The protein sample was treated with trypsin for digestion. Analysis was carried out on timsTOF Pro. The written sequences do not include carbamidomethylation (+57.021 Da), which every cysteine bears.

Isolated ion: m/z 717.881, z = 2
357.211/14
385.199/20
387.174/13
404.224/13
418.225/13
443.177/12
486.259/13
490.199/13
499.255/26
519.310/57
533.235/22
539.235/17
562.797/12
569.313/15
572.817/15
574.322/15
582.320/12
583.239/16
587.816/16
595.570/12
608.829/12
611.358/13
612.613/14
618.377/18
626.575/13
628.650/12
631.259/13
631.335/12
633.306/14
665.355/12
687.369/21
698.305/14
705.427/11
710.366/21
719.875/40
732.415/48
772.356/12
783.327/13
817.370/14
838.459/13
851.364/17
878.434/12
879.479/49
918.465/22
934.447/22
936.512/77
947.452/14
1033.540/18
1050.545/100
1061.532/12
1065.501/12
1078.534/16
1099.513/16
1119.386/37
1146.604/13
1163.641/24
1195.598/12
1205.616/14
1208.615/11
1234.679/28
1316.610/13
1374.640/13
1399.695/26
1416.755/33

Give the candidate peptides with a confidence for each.
AEALNGFNVTIASK (0.99)

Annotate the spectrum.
{"a4": 357.211, "b4": 385.199, "b5": 499.255, "y5": 519.310, "b6-NH3": 539.235, "y11 2+": 582.320, "y12-H2O 2+": 608.829, "y6": 618.377, "y7": 732.415, "b8": 817.370, "y8": 879.479, "y9": 936.512, "y10-NH3": 1033.540, "y10": 1050.545, "y11-NH3": 1146.604, "y11": 1163.641, "y12": 1234.679}

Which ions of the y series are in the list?
y5, y6, y7, y8, y9, y10, y11 and y12.

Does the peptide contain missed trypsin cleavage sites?
No site was missed.